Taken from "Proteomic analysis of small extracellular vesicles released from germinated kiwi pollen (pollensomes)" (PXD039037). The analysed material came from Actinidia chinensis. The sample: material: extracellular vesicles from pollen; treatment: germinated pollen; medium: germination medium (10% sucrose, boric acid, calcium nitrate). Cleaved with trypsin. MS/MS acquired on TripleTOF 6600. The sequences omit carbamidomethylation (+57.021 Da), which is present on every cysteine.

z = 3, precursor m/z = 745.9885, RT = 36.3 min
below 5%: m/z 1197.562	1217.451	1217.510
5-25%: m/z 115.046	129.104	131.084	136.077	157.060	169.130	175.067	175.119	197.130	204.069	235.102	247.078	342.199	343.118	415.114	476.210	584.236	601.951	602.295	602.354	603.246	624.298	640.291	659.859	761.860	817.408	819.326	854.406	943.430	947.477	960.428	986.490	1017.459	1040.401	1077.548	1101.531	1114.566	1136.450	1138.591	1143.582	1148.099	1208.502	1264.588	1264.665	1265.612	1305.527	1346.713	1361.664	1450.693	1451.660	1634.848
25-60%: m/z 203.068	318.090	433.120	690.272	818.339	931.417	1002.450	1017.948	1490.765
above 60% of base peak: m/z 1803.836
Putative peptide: SDDDPNAAWYVALQSCMHR
P(correct): 99%
Modifications: only the fixed ones
Formula: C94H138N28O32S2
Calculated mass: 2234.9473 Da
Matched intensity: 50%
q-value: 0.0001
Source protein: Methyltransferase (CEY00_Acc10419, A0A2R6R5T7)
Position in protein: 702-720
Taxon: Actinidia chinensis
Precursor neutral mass: 2234.944 Da
Fragment assignments: [(1803.84, "y15"), (1002.45, "y8"), (818.34, "y6"), (433.12, "b4"), (931.42, "y7"), (318.09, "b3"), (203.07, "b2"), (690.27, "y5"), (1264.59, "y10"), (1017.46, "y17^2"), (1101.53, "y9"), (415.11, "b4-18"), (603.25, "y4"), (624.30, "y10-17^2"), (640.29, "y16^3"), (136.08, "imm(Y)"), (175.12, "y1"), (204.07, "b2 isotope"), (1305.53, "b12"), (1450.69, "y11"), (1217.45, "b11-17")]